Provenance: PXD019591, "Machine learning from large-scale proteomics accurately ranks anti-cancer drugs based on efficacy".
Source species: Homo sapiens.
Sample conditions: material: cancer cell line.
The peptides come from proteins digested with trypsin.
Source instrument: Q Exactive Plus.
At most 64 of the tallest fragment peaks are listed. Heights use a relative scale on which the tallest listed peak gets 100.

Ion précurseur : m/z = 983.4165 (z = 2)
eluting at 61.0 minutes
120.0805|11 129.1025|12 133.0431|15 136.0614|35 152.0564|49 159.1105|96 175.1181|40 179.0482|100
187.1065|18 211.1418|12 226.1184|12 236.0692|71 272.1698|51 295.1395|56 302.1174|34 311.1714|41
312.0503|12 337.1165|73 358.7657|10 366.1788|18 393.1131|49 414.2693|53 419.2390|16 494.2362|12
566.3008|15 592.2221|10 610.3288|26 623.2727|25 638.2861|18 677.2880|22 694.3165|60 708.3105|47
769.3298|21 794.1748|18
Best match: S(ph)PQAQEAPVNIDEGLTGC(cam)
Probability: 90%
Modifications: phosphorylation on S1 and carbamidomethylation on C18
Calculated mass: 1964.8187 Da
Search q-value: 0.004
From protein: Microtubule-associated protein 1A (MAP1A, P78559)
Protein positions: 1069-1086
Protein's organism: Homo sapiens
Termini: one end was not made by the enzyme
Order not shown by the fragments: S1-Q3, A4-L15
Fragment ions: imm. C(cam) 133.0431, y1 179.0482, int(PQ) 226.1184, y2 236.0692, b3-H3PO4 295.1395, int(PVN) 311.1714, y3 337.1165, b4-H3PO4 366.1788, b3 393.1131, b5-H3PO4 494.2362, b6-H3PO4 623.2727, b7-H3PO4 694.3165